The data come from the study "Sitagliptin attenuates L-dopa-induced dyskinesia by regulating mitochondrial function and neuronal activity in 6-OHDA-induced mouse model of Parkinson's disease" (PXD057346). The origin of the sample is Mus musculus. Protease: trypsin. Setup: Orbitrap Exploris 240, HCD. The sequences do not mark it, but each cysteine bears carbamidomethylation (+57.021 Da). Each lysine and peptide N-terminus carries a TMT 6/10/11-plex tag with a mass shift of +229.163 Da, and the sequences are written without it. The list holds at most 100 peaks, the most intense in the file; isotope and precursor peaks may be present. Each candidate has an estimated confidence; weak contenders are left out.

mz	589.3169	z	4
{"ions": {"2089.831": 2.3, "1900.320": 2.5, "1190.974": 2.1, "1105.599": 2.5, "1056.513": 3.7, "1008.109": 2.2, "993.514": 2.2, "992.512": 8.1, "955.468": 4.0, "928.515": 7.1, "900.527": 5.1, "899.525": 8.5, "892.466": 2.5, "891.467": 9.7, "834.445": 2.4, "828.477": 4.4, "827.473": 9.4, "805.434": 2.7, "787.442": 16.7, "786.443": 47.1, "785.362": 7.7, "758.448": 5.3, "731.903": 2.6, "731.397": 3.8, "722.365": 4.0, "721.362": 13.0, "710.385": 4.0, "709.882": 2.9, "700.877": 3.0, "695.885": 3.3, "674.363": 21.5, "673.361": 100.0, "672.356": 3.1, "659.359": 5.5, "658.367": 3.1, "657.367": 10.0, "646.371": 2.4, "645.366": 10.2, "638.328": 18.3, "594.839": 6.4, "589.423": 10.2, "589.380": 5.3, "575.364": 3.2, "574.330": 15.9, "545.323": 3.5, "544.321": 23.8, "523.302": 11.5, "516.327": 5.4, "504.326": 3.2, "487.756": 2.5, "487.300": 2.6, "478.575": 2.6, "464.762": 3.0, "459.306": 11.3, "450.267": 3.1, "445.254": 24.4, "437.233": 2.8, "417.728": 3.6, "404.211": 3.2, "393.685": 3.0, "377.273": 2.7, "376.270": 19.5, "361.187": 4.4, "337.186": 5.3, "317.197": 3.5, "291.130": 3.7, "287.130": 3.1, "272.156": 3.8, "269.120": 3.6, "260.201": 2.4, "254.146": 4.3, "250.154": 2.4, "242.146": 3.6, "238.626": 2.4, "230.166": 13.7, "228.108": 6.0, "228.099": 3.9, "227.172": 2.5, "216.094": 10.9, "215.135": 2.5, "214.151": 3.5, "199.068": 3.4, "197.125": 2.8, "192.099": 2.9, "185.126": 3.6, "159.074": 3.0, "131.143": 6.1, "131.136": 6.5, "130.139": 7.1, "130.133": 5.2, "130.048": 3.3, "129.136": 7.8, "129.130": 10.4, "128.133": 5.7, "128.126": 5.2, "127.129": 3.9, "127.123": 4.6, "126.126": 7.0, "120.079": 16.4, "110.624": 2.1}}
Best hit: SQVEILASQLTGLM[Oxidation]DM[Oxidation]K
Confidence: 99%
Molecular formula: C95[13C]8H178N22[15N]2O33S2 | Bond coverage: 12 of 16 | Source protein: Sortilin-related receptor (Sorl1, O88307) | Residues: 992-1008 | Neutral mass: 2353.238 Da
Interpreted peaks:
y1 376.270
y2 523.302
y3 638.328
y4 785.362
y6 955.468
y7 1056.513
b1 317.197
b2 445.254
b3 544.321
b4 673.361
b5 786.443
b6 899.525
y2-CH4SO 459.306
y3-CH4SO 574.330
y4-CH4SO 721.362
y5-CH4SO 834.445
y6-CH4SO 891.467
y7-CH4SO 992.512
y8-CH4SO 1105.599
a3 516.327
a4 645.366
a5 758.448
internal-AS 159.074
internal-LA 185.126
internal-LT-H2O 197.125
internal-QL-CO 214.151
internal-LT 215.135
internal-SQ 216.094
internal-IL 227.172
internal-QL 242.146
internal-LAS-H2O 254.146
internal-ASQ-H2O 269.120
internal-LAS 272.156
internal-ASQ 287.130
cleaved tag 230.166
reporter 126.126
reporter 127.123
reporter 127.129
reporter 128.126
reporter 128.133
reporter 129.130
reporter 129.136
reporter 130.133
reporter 130.139
reporter 131.136
reporter 131.143
y1 iso1 377.273
b3 iso1 545.323
a4 iso1 646.371
b4 iso1 674.363
y4-CH4SO iso1 722.365
b5 iso1 787.442
y6-CH4SO iso1 892.466
b6 iso1 900.527
y7-CH4SO iso1 993.514